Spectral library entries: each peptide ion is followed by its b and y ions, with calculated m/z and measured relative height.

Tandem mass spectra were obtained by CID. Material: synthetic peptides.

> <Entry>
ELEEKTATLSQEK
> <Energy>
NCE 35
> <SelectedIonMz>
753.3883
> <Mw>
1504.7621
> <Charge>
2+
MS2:
243.134 [16] [b(2)] 276.155 [41] [y(2)] 353.193 [8] [y(6)(2+)] 372.177 [56] [b(3)] 401.203 [2] [b(7)(2+)] 404.214 [37] [y(3)]
439.235 [10] [y(8)(2+)] 491.246 [346] [y(4)] 501.219 [62] [b(4)] 503.282 [81] [y(9)(2+)] 508.269 [6] [b(9)(2+)] 567.804 [223] [y(10)(2+)]
604.330 [162] [y(5)] 629.314 [70] [b(5)] 632.325 [167] [y(11)(2+)] 680.336 [67] [b(12)(2+)] 688.867 [382] [y(12)(2+)] 705.378 [365] [y(6)]
730.362 [157] [b(6)] 776.415 [422] [y(7)] 801.399 [73] [b(7)] 877.463 [999] [y(8)] 902.447 [42] [b(8)] 1005.557 [357] [y(9)]
1015.531 [126] [b(9)] 1102.563 [33] [b(10)] 1134.600 [253] [y(10)] 1230.621 [50] [b(11)] 1263.643 [94] [y(11)] 1359.664 [77] [b(12)]
1376.727 [6] [y(12)]

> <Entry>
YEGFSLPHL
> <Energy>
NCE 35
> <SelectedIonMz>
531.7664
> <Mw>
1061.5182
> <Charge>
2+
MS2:
240.152 [1] [y(4)(2+)] 269.161 [22] [y(2)] 293.113 [439] [b(2)] 350.135 [76] [b(3)] 357.203 [2] [y(6)(2+)] 366.214 [158] [y(3)]
450.235 [5] [y(8)(2+)] 466.219 [57] [b(8)(2+)] 479.298 [85] [y(4)] 497.203 [103] [b(4)] 566.330 [325] [y(5)] 584.235 [21] [b(5)]
697.319 [42] [b(6)] 713.398 [66] [y(6)] 770.420 [999] [y(7)] 794.372 [3] [b(7)] 899.462 [35] [y(8)] 931.431 [4] [b(8)]

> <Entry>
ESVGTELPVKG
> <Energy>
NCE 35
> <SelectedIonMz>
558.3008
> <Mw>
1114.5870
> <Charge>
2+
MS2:
204.134 [188] [y(2)] 217.082 [27] [b(2)] 257.173 [1] [y(5)(2+)] 303.203 [23] [y(3)] 316.150 [20] [b(3)] 372.219 [2] [y(7)(2+)]
373.172 [12] [b(4)] 400.255 [999] [y(4)] 450.263 [134] [y(9)(2+)] 474.219 [16] [b(5)] 493.779 [17] [y(10)(2+)] 513.340 [227] [y(5)]
520.785 [57] [b(10)(2+)] 603.262 [36] [b(6)] 642.382 [263] [y(6)] 716.346 [120] [b(7)] 743.430 [115] [y(7)] 800.451 [299] [y(8)]
813.399 [8] [b(8)] 899.520 [91] [y(9)] 912.467 [130] [b(9)] 986.552 [1] [y(10)] 1040.562 [1] [b(10)]

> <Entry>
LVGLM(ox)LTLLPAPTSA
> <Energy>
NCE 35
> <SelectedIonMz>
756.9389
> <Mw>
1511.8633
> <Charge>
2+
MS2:
270.181 [2] [b(3)] 278.135 [2] [y(3)] 375.187 [252] [y(4)] 383.265 [3] [b(4)] 446.225 [13] [y(5)] 530.301 [15] [b(5)]
543.277 [834] [y(6)] 643.385 [60] [b(6)] 656.361 [473] [y(7)] 744.432 [17] [b(7)] 769.445 [38] [y(8)] 857.516 [519] [b(8)]
870.493 [64] [y(9)] 970.601 [999] [b(9)] 983.577 [15] [y(10)] 1067.653 [30] [b(10)] 1130.613 [6] [y(11)] 1138.690 [340] [b(11)]
1235.743 [3] [b(12)] 1243.697 [1] [y(12)] 1300.718 [2] [y(13)] 1336.791 [26] [b(13)] 1399.786 [1] [y(14)] 1423.823 [1] [b(14)]

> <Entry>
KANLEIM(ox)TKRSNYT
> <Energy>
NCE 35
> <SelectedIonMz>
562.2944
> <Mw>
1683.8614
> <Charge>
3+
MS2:
200.139 [10] [b(2)] 283.129 [15] [y(2)] 314.182 [4] [b(3)] 335.200 [2] [b(6)(2+)] 384.704 [9] [y(6)(2+)] 397.172 [3] [y(3)]
408.718 [16] [b(7)(2+)] 427.266 [16] [b(4)] 435.227 [33] [y(7)(2+)] 484.204 [19] [y(4)] 508.745 [46] [y(8)(2+)] 523.289 [32] [b(9)(2+)]
556.309 [98] [b(5)] 565.287 [13] [y(9)(2+)] 601.340 [13] [b(10)(2+)] 629.808 [70] [y(10)(2+)] 640.305 [41] [y(5)] 644.856 [10] [b(11)(2+)]
669.393 [86] [b(6)] 686.350 [85] [y(11)(2+)] 701.877 [48] [b(12)(2+)] 743.372 [465] [y(12)(2+)] 768.400 [26] [y(6)] 778.891 [999] [y(13)(2+)]
783.409 [184] [b(13)(2+)] 816.428 [15] [b(7)] 869.448 [56] [y(7)] 917.476 [16] [b(8)] 1016.483 [11] [y(8)] 1045.571 [1] [b(9)]
1129.567 [6] [y(9)] 1201.672 [1] [b(10)] 1258.610 [6] [y(10)]

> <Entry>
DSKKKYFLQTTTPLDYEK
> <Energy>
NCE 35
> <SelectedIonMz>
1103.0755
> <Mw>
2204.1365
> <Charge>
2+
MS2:
331.161 [9] [b(3)] 439.219 [196] [y(3)] 459.256 [57] [b(4)] 534.266 [1] [y(9)(2+)] 554.246 [64] [y(4)] 587.351 [65] [b(5)]
598.296 [2] [y(10)(2+)] 620.340 [2] [b(10)(2+)] 667.330 [10] [y(5)] 670.864 [1] [b(11)(2+)] 721.388 [6] [b(12)(2+)] 728.372 [6] [y(12)(2+)]
750.414 [74] [b(6)] 764.383 [563] [y(6)] 826.456 [42] [b(14)(2+)] 865.430 [212] [y(7)] 873.951 [56] [y(14)(2+)] 883.970 [160] [b(15)(2+)]
897.483 [135] [b(7)] 937.999 [250] [y(15)(2+)] 965.501 [155] [b(16)(2+)] 966.478 [192] [y(8)] 1002.046 [116] [y(16)(2+)] 1010.567 [209] [b(8)]
1030.023 [613] [b(17)(2+)] 1045.562 [999] [y(17)(2+)] 1067.526 [318] [y(9)] 1138.625 [212] [b(9)] 1195.584 [150] [y(10)] 1239.673 [110] [b(10)]
1308.668 [262] [y(11)] 1340.721 [118] [b(11)] 1441.769 [296] [b(12)] 1455.737 [301] [y(12)] 1538.821 [9] [b(13)] 1618.800 [296] [y(13)]
1651.905 [78] [b(14)] 1746.895 [144] [y(14)] 1766.932 [245] [b(15)] 1874.990 [21] [y(15)] 1929.996 [15] [b(16)]

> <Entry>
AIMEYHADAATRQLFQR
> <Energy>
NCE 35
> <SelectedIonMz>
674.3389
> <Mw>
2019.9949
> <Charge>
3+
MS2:
303.178 [8] [y(2)] 316.169 [25] [b(3)] 346.198 [4] [y(5)(2+)] 373.171 [4] [b(6)(2+)] 408.689 [5] [b(7)(2+)] 424.248 [10] [y(6)(2+)]
445.212 [30] [b(4)] 450.246 [10] [y(3)] 466.203 [3] [b(8)(2+)] 474.772 [17] [y(7)(2+)] 501.721 [3] [b(9)(2+)] 510.291 [16] [y(8)(2+)]
537.240 [16] [b(10)(2+)] 545.809 [240] [y(9)(2+)] 563.330 [46] [y(4)] 587.763 [8] [b(11)(2+)] 603.323 [92] [y(10)(2+)] 608.275 [27] [b(5)]
638.841 [145] [y(11)(2+)] 665.814 [79] [b(12)(2+)] 691.389 [16] [y(5)] 707.371 [420] [y(12)(2+)] 745.334 [44] [b(6)] 786.385 [12] [b(14)(2+)]
788.903 [438] [y(13)(2+)] 816.371 [17] [b(7)] 847.490 [4] [y(6)] 853.424 [451] [y(14)(2+)] 918.944 [999] [y(15)(2+)] 923.949 [38] [b(16)(2+)]
931.398 [102] [b(8)] 948.537 [9] [y(7)] 975.486 [1] [y(16)(2+)] 1002.435 [5] [b(9)] 1019.574 [3] [y(8)] 1073.472 [14] [b(10)]
1090.612 [14] [y(9)] 1174.520 [5] [b(11)] 1571.763 [1] [b(14)]

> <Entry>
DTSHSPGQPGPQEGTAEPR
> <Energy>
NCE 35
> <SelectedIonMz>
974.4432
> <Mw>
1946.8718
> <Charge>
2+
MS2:
272.172 [8] [y(2)] 304.114 [4] [b(3)] 401.214 [14] [y(3)] 441.173 [46] [b(4)] 472.251 [12] [y(4)] 528.205 [314] [b(5)]
531.236 [1] [b(11)(2+)] 569.778 [2] [y(11)(2+)] 573.299 [8] [y(5)] 595.265 [20] [b(12)(2+)] 625.258 [8] [b(6)] 630.321 [100] [y(6)]
662.318 [2] [y(13)(2+)] 682.279 [27] [b(7)] 688.297 [4] [b(14)(2+)] 710.844 [26] [y(14)(2+)] 754.360 [86] [y(15)(2+)] 759.363 [44] [y(7)]
774.340 [26] [b(16)(2+)] 810.338 [400] [b(8)] 822.890 [110] [y(16)(2+)] 866.406 [53] [y(17)(2+)] 887.387 [31] [b(18)(2+)] 887.422 [31] [y(8)]
907.390 [42] [b(9)] 916.930 [358] [y(18)(2+)] 984.474 [57] [y(9)] 1041.496 [59] [y(10)] 1061.465 [3] [b(11)] 1138.549 [999] [y(11)]
1189.523 [24] [b(12)] 1266.607 [22] [y(12)] 1318.566 [52] [b(13)] 1323.629 [43] [y(13)] 1375.587 [5] [b(14)] 1420.682 [688] [y(14)]
1476.635 [10] [b(15)] 1507.714 [136] [y(15)] 1547.672 [18] [b(16)] 1644.772 [1] [y(16)] 1676.715 [142] [b(17)] 1773.767 [11] [b(18)]

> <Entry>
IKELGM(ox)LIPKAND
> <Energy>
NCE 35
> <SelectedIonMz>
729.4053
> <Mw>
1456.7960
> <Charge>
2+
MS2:
242.186 [22] [b(2)] 248.088 [10] [y(2)] 319.125 [17] [y(3)] 329.182 [4] [y(6)(2+)] 371.229 [58] [b(3)] 401.231 [2] [b(7)(2+)]
447.220 [31] [y(4)] 459.242 [1] [y(8)(2+)] 484.313 [48] [b(4)] 506.299 [9] [b(9)(2+)] 541.334 [25] [b(5)] 544.273 [999] [y(5)]
544.294 [999] [y(10)(2+)] 570.346 [14] [b(10)(2+)] 605.865 [119] [b(11)(2+)] 608.816 [13] [y(11)(2+)] 657.357 [166] [y(6)] 662.886 [185] [b(12)(2+)]
672.863 [121] [y(12)(2+)] 688.370 [105] [b(6)] 770.441 [49] [y(7)] 801.454 [104] [b(7)] 914.538 [948] [b(8)] 917.476 [38] [y(8)]
974.498 [132] [y(9)] 1011.591 [24] [b(9)] 1087.582 [78] [y(10)] 1139.686 [58] [b(10)] 1210.723 [30] [b(11)] 1216.624 [106] [y(11)]
1344.719 [2] [y(12)]

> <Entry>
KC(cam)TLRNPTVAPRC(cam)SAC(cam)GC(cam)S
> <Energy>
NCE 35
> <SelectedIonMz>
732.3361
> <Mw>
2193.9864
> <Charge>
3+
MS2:
252.136 [4] [b(4)(2+)] 266.081 [78] [y(2)] 289.133 [5] [b(2)] 323.102 [3] [y(3)] 330.187 [3] [b(5)(2+)] 387.208 [5] [b(6)(2+)]
390.181 [66] [b(3)] 435.734 [5] [b(7)(2+)] 479.170 [5] [y(8)(2+)] 483.133 [13] [y(4)] 486.258 [25] [b(8)(2+)] 503.265 [8] [b(4)]
527.697 [12] [y(9)(2+)] 535.792 [23] [b(9)(2+)] 554.170 [20] [y(5)] 612.750 [1] [y(11)(2+)] 641.202 [25] [y(6)] 659.366 [25] [b(5)]
663.273 [38] [y(12)(2+)] 697.888 [999] [b(12)(2+)] 768.821 [1] [y(14)(2+)] 773.409 [11] [b(6)] 821.419 [36] [b(14)(2+)] 846.872 [61] [y(15)(2+)]
856.938 [65] [b(15)(2+)] 870.461 [19] [b(7)] 903.414 [33] [y(16)(2+)] 936.953 [50] [b(16)(2+)] 953.938 [39] [y(17)(2+)] 957.334 [62] [y(8)]
965.464 [846] [b(17)(2+)] 971.509 [23] [b(8)] 1033.953 [648] [y(18)(2+)] 1054.386 [27] [y(9)] 1070.578 [177] [b(9)] 1125.423 [54] [y(10)]
1141.615 [3] [b(10)] 1224.492 [5] [y(11)] 1325.540 [12] [y(12)] 1394.769 [1] [b(12)] 1422.592 [2] [y(13)]

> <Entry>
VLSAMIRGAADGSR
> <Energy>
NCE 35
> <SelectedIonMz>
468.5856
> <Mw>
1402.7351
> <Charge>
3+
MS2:
160.090 [1] [y(3)(2+)] 175.119 [2] [y(1)] 213.160 [98] [b(2)] 217.603 [3] [y(4)(2+)] 253.122 [1] [y(5)(2+)] 262.151 [3] [y(2)]
300.192 [14] [b(3)] 317.151 [1] [y(7)(2+)] 319.172 [10] [y(3)] 371.229 [5] [b(4)] 386.231 [15] [b(7)(2+)] 395.202 [15] [y(8)(2+)]
434.199 [37] [y(4)] 450.260 [46] [b(9)(2+)] 451.744 [32] [y(9)(2+)] 485.779 [8] [b(10)(2+)] 502.269 [5] [b(5)] 505.237 [14] [y(5)]
517.264 [47] [y(10)(2+)] 543.292 [9] [b(11)(2+)] 552.783 [50] [y(11)(2+)] 576.274 [2] [y(6)] 596.299 [999] [y(12)(2+)] 615.319 [2] [b(13)(2+)]
615.353 [2] [b(6)] 633.295 [10] [y(7)] 652.841 [60] [y(13)(2+)] 771.455 [1] [b(7)] 789.396 [1] [y(8)] 828.476 [1] [b(8)]
899.513 [1] [b(9)] 970.550 [1] [b(10)]

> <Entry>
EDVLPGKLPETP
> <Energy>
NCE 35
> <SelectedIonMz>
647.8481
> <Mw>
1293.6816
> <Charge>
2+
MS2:
217.118 [7] [y(2)] 245.077 [44] [b(2)] 344.145 [270] [b(3)] 346.161 [10] [y(3)] 370.203 [7] [b(7)(2+)] 371.211 [4] [y(7)(2+)]
419.737 [66] [y(8)(2+)] 443.214 [70] [y(4)] 457.229 [365] [b(4)] 476.279 [16] [y(9)(2+)] 525.813 [15] [y(10)(2+)] 554.282 [37] [b(5)]
556.298 [44] [y(5)] 583.327 [54] [y(11)(2+)] 590.316 [148] [b(11)(2+)] 611.304 [165] [b(6)] 684.393 [4] [y(6)] 739.398 [10] [b(7)]
741.414 [27] [y(7)] 838.467 [999] [y(8)] 852.483 [121] [b(8)] 951.551 [65] [y(9)] 1050.619 [6] [y(10)] 1078.578 [18] [b(10)]
1179.626 [53] [b(11)]